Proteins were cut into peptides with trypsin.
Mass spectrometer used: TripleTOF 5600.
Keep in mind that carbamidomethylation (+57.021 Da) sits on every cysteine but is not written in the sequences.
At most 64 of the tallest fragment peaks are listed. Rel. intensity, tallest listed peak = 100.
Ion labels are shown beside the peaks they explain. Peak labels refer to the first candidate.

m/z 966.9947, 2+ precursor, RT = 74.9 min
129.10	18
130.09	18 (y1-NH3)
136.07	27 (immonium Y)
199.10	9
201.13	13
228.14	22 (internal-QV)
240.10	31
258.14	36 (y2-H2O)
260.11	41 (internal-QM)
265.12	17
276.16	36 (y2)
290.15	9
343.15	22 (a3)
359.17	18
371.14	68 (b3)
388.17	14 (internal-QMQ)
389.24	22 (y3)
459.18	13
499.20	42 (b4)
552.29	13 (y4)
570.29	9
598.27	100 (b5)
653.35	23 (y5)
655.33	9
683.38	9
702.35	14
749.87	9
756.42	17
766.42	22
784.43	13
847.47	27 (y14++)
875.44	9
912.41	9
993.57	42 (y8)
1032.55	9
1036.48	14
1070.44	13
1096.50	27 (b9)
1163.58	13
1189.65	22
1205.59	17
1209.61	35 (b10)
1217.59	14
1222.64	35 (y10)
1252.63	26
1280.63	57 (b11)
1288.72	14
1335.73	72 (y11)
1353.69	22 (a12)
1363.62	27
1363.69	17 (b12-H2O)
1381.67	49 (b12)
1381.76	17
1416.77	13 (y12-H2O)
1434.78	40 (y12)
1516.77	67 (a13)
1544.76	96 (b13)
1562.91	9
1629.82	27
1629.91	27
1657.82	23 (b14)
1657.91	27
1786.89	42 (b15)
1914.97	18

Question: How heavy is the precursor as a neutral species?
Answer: The m/z less the proton mass (1.00728), all multiplied by 2, is 1931.975 Da.

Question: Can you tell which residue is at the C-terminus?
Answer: That is lysine (K).

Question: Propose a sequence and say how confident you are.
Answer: {"[-17.0265]-QQMQVLNDRLATYLEK": "99%"}